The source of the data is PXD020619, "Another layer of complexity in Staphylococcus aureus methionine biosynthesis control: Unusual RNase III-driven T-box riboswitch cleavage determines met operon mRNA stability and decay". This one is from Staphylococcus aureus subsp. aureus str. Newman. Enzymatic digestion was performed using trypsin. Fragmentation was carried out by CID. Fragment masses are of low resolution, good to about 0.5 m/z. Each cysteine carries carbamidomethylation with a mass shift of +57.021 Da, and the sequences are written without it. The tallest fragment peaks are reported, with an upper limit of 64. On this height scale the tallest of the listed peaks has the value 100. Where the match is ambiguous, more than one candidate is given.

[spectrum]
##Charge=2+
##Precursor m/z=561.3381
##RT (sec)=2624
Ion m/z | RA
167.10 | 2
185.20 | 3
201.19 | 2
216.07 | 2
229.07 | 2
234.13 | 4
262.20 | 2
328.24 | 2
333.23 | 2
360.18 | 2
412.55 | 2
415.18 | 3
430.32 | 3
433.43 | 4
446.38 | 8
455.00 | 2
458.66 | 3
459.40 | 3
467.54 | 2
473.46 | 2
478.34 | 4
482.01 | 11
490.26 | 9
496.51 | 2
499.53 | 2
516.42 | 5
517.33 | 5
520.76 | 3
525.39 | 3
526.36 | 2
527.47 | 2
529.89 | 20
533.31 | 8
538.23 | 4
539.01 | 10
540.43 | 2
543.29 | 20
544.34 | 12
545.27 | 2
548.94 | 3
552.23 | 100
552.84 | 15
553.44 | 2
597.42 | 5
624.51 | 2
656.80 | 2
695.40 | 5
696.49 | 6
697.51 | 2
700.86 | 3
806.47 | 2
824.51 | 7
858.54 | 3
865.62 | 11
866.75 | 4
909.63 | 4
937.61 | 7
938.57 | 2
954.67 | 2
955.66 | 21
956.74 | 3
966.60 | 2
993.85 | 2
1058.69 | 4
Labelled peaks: [(185.20, "y1"), (525.39, "y4"), (624.51, "y5"), (858.54, "y7"), (955.66, "y8"), (478.34, "y8++"), (597.42, "b5"), (696.49, "b6"), (824.51, "b7"), (937.61, "b8"), (806.47, "b7-H2O"), (909.63, "a8"), (552.23, "precursor-H2O++"), (697.51, "b6 13C"), (956.74, "y8 13C")]
Top hit: R[Label:13C(6)15N(4)]PYAVVQLR[Label:13C(6)15N(4)] [99%]
Modified residues: a heavy SILAC label on R1 and a heavy SILAC label on R9; Formula: C38[13C]12H84N8[15N]8O12; Precursor mass error: -0.3 ppm; Explained intensity: 43%; Source protein: Methylenetetrahydrofolate--tRNA-(uracil-5-)-methyltransferase TrmFO (trmFO, A6QGF1); Neutral mass: 1120.662 Da; Order taken from the database: Y3-A4